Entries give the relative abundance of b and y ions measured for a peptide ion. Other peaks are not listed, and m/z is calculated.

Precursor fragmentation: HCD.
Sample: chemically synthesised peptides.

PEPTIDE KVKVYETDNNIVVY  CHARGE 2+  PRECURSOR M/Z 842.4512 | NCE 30
182.081	180	y1
228.171	80	b2
281.150	380	y2
356.266	110	b3
380.218	40	y3
455.334	150	b4
539.282	90	b9++
596.304	999	b10++
618.397	90	b5
652.846	729	b11++
702.380	450	b12++
747.440	170	b6
751.914	210	b13++
848.488	50	b7
963.515	80	b8
1191.600	250	b10
1304.684	220	b11
1403.753	130	b12

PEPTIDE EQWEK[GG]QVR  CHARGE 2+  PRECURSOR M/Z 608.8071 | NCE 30
175.119	250	y1
258.108	270	b2
274.187	180	y2
387.217	10	y5++
402.246	330	y3
444.188	40	b3
480.257	370	y6++
544.286	20	y7++
573.230	10	b4
644.384	559	y4
773.426	629	y5
815.368	10	b5
959.506	999	y6

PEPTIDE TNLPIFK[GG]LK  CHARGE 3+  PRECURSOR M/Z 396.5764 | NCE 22
147.113	90	y1
216.098	490	b2
251.671	20	y3++
260.197	300	y2
325.205	190	y4++
329.182	350	b3
381.747	20	y5++
426.235	410	b4
430.274	639	y6++
464.766	20	b7++
486.816	290	y7++
502.335	639	y3
521.308	30	b8++
539.319	250	b5
543.837	10	y8++
649.403	999	y4
686.387	30	b6
762.487	90	y5
859.540	120	y6

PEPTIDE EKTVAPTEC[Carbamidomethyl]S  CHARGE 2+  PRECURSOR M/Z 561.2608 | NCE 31
106.050	120	y1
266.081	999	y2
395.123	100	y3
428.724	100	b8++
458.261	100	b4
508.740	70	b9++
529.298	390	b5
593.224	719	y5
727.398	80	b7
856.441	519	b8

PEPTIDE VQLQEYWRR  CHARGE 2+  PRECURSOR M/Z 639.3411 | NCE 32
175.119	599	y1
228.134	999	b2
331.220	20	y2
340.685	90	y4++
341.218	160	b3
405.206	30	y5++
517.299	50	y3
525.778	290	y7++
589.807	360	y8++
598.320	50	b5
680.363	180	y4
761.383	20	b6
809.405	90	y5
937.464	120	y6
1050.548	200	y7
1103.563	220	b8
1178.607	20	y8

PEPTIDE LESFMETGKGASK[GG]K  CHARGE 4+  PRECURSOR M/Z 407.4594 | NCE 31
147.113	390	y1
183.111	30	y4+++
243.134	719	b2
330.166	310	b3
366.722	310	y6++
389.251	130	y2
395.233	320	y7++
433.224	40	y11+++
445.756	859	y8++
476.283	240	y3
477.234	70	b4
510.278	589	y9++
547.320	400	y4
575.798	849	y10++
604.341	999	y5
649.332	120	y11++
692.848	30	y12++
732.436	120	y6
789.458	210	y7
890.505	150	y8
1019.548	60	y9

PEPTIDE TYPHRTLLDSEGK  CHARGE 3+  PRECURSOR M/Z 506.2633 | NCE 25
204.134	20	y2
265.118	90	b2
420.209	20	y4
578.309	30	y10++
626.836	999	y11++
648.320	20	y6

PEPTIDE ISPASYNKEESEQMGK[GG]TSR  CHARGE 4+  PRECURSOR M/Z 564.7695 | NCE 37
175.119	120	y1
201.123	260	b2
262.151	160	y2
303.172	80	y4++
331.683	50	y5++
363.199	430	y3
397.203	40	y6++
461.232	20	y7++
569.269	20	y9++
605.337	260	y4
662.358	999	y5
762.360	70	y12++
793.398	589	y6
819.381	70	y13++
900.913	30	y14++
921.457	260	y7
944.429	80	y15++
979.947	40	y16++
1050.500	80	y8
1119.532	20	b10
1137.532	140	y9
1266.574	110	y10
1395.617	100	y11

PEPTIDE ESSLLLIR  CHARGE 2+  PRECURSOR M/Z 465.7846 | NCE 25
175.119	190	y1
217.082	70	b2
257.689	20	y4++
288.203	420	y2
304.114	40	b3
314.231	30	y5++
357.747	20	y6++
401.287	999	y3
417.198	10	b4
514.371	889	y4
530.282	20	b5
627.455	160	y5
714.487	310	y6
801.519	50	y7

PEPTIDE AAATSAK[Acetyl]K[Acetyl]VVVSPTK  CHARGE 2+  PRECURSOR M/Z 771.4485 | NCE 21
143.081	30	b2
147.113	30	y1
214.119	70	b3
248.160	10	y2
315.166	160	b4
345.213	370	y3
402.198	50	b5
432.245	999	y4
473.235	70	b6
531.314	250	y5
535.334	20	y9++
570.853	20	y10++
614.369	60	y11++
630.382	250	y6
643.341	100	b7
664.893	340	y12++
700.411	240	y13++
729.451	190	y7
735.930	20	y14++
813.446	130	b8
899.556	230	y8
912.515	220	b9
1011.583	220	b10
1069.662	240	y9
1110.652	500	b11
1140.699	200	y10
1197.684	170	b12
1227.731	310	y11
1328.778	70	y12
1395.784	20	b14
1399.816	20	y13

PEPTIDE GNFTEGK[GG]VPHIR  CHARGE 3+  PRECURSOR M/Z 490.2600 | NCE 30
172.072	250	b2
175.119	80	y1
261.661	100	y4++
288.203	40	y2
311.195	10	y5++
319.140	50	b3
420.188	20	b4
425.262	60	y3
432.264	60	y6++
460.775	270	y7++
522.315	999	y4
525.296	170	y8++
575.820	290	y9++
621.383	220	y5
649.354	120	y10++
863.521	20	y6
920.542	100	y7
947.458	10	b8
1049.585	30	y8